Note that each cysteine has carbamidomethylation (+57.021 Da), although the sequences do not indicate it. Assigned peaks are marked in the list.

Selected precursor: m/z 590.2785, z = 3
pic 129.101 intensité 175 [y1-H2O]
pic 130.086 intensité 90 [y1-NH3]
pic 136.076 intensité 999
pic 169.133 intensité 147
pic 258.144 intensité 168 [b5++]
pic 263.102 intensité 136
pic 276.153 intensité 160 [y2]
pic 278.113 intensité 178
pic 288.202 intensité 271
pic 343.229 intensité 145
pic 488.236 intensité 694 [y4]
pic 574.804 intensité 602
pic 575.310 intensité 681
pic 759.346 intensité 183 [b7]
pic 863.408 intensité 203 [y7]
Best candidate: SGKLEDEFDFLPDEK
Probability: 0.90
Theoretical neutral mass: 1767.8203 Da
Matched intensity: 35%
Bonds covered: 5 of 14
Measured neutral mass: 1767.814 Da

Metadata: Experimental condition: organism: Thalassiosira pseudonana; strain: CCMP1335; material: whole cells; treatment: zinc added (no cobalt); time: log phase; medium: EDTA-buffered trace metal seawater medium. The digestion used trypsin. Instrument = Q Exactive.